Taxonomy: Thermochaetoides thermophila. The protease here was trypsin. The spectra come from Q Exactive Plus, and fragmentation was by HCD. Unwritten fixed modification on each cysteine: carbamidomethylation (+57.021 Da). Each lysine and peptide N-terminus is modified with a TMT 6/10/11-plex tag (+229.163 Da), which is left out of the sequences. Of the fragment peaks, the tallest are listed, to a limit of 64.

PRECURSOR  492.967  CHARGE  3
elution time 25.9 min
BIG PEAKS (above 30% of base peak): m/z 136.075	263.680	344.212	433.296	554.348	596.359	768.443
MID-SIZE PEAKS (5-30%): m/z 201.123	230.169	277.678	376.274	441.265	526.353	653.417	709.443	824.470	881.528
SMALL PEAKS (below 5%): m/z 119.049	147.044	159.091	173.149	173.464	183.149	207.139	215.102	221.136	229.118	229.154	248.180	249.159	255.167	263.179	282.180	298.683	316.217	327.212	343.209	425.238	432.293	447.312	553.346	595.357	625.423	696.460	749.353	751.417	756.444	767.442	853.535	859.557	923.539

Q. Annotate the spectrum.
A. y(1) +K at 376.27; y(2) +G at 433.30; y(3) +Y at 596.36; y(3)²⁺ at 298.68; y(4) +L at 709.44; y(5) +D at 824.47; y(6) +V at 923.54; b(1) +N at 344.21; b(2) +P at 441.27; b(3) +I at 554.35; b(4) +V at 653.42; b(5) +D at 768.44; b(6) +L at 881.53; b(5)-NH3 at 751.42; a(1) at 316.22; a(3) at 526.35; a(4) at 625.42; a(6) at 853.54; internal DL-CO at 201.12; internal VD at 215.10; internal DL at 229.12; internal PIVD at 425.24; Imm-Y at 136.08; cleaved tag at 230.17

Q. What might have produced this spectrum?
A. NPIVDLYGK 90%

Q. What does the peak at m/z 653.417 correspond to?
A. The signal at m/z 653.417 is annotated b(4): the first 4 residues (NPIV), charge 1+.

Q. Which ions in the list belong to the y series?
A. y1, y2, y3, y4, y5 and y6.